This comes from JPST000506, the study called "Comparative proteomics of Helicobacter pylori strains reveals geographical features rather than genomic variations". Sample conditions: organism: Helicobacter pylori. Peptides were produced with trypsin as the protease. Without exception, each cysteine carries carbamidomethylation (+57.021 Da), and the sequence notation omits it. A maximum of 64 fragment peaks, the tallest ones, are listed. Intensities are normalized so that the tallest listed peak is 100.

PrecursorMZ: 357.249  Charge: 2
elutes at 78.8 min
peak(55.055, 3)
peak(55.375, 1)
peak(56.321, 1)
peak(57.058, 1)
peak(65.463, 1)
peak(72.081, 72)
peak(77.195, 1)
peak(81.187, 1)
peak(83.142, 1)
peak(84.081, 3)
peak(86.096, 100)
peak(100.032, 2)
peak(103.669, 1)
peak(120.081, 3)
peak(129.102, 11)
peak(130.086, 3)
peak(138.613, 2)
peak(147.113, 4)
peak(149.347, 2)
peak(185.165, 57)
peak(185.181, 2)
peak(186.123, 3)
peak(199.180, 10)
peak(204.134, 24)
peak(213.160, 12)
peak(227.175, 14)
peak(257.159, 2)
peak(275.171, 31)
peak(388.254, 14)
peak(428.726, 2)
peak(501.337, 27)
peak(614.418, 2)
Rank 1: VILLAGK (confidence 99%)
Modifications: none
Calculated mass: 712.4847 Da
Matched intensity: 94%
Bonds covered: 6 of 6
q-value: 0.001
Protein: Bifunctional DNA-directed RNA polymerase subunit beta-beta' (rpoBC, O25806)
Location: 263-269
Species: Helicobacter pylori
Stretches of unproven order: none
Peak assignments: 72.081 immonium V; 84.081 immonium K-NH3; 86.096 immonium L/I; 129.102 y1-H2O+; 130.086 y1-NH3+; 147.113 y1+; 185.165 a2+; 186.123 y2-H2O+; 199.180 int IL-CO; 204.134 y2+; 213.160 b2+; 227.175 int IL; 257.159 y3-H2O+; 275.171 y3+; 388.254 y4+; 501.337 y5+; 614.418 y6+